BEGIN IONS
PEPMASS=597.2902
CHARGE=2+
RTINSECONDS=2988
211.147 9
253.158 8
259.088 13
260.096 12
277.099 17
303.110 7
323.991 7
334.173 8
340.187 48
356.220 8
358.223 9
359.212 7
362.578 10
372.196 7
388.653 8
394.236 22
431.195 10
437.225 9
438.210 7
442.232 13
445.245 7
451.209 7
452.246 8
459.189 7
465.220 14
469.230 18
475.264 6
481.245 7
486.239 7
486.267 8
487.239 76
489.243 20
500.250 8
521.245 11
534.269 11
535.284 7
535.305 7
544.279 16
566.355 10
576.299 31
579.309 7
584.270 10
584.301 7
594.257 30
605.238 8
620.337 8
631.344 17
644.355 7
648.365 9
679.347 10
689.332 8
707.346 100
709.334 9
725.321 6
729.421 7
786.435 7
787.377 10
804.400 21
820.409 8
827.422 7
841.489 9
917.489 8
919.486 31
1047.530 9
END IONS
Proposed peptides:
#1 LELYGMPLEE (0.99)
Mods: none
Theoretical neutral mass: 1192.5686 Da
Precursor error: -2.3 ppm
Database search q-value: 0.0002
Source protein: Ferric uptake regulation protein (fur, A0A0H3C2M1)
Protein positions: 126-135
Protein's organism: Caulobacter vibrioides
Measured neutral mass: 1192.566 Da
Order not fixed by the main ion series: L1-L3, Y4-G5
Ions assigned: 259.088: y2-H2O | 277.099: y2 | 340.187: internal PLE | 356.220: b3 | 465.220: internal LYGM | 469.230: y4-H2O | 487.239: y4 | 576.299: b5 | 679.347: a6 | 689.332: b6-H2O | 707.346: b6 | 804.400: b7 | 917.489: b8

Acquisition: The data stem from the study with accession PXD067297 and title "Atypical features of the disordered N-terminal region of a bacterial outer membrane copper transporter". The material is from Caulobacter vibrioides NA1000. Experimental condition: strain: NA1000; medium: PYE. Proteins were digested with trypsin. The mass spectrometer used for acquisition was timsTOF Pro.